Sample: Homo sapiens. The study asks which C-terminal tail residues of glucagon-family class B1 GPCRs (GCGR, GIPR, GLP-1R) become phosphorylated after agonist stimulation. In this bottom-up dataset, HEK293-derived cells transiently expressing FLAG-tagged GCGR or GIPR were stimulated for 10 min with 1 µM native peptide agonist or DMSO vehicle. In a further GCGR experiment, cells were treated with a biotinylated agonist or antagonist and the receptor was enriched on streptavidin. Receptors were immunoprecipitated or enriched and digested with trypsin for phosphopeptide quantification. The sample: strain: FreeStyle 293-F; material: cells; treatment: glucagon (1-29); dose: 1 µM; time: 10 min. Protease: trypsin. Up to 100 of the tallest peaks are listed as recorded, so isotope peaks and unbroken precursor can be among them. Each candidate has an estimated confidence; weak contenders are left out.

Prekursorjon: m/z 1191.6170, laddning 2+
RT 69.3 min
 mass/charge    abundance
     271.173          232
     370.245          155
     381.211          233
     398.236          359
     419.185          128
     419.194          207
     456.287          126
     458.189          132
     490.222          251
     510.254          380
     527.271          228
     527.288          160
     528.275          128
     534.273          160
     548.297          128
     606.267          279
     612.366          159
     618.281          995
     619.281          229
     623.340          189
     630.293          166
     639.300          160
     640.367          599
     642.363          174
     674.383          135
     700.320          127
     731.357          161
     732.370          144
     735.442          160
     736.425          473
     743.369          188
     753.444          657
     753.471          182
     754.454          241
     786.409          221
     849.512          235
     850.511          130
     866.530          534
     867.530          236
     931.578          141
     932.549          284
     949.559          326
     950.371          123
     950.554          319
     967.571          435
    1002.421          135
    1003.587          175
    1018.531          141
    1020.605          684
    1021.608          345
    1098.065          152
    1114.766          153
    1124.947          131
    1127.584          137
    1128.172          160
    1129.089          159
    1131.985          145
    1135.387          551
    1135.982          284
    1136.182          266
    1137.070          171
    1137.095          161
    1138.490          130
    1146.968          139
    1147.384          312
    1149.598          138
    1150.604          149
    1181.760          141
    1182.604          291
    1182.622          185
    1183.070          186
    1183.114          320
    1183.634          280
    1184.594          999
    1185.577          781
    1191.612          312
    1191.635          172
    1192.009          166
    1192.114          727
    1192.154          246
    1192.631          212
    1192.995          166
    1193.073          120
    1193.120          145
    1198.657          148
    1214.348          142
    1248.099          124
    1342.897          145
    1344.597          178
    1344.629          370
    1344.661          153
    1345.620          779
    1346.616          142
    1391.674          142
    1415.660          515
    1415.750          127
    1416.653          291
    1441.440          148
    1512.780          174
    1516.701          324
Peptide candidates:
#1 (+57.02)-QLVEIILTAC(+57.02)PQDLIQAEDR, probability 0.60
Precursor neutral mass: 2381.219 Da
Peaks accounted for:
- y10, 1184.594
- y5, 618.281
- prec++ iso1, 1192.114
- b9-H2O, 1020.605
- b6, 753.444
- b5, 640.367
- b7, 866.530
- y12, 1415.660
- b6-NH3, 736.425
- b8, 967.571
- b4-NH3, 510.254
- y11, 1344.629
- b3, 398.236
- b9-H2O iso1, 1021.608
- b8-H2O, 949.559
- y13, 1516.701
- prec-H2O++ iso1, 1183.114
- b8-H2O iso1, 950.554
- prec++, 1191.612
- y12 iso1, 1416.653
- y4, 490.222
- b6 iso1, 754.454
- b7 iso1, 867.530
- b7-NH3, 849.512
- b3-NH3, 381.211
- a2, 271.173
- y5 iso1, 619.281
- b5-NH3, 623.340
- prec-H2O++, 1182.622
- y6, 731.357
- b4, 527.288
- b6-H2O, 735.442
- a5, 612.366
- a3, 370.245
- b10, 1198.657
- b7-NH3 iso1, 850.511
- y3, 419.185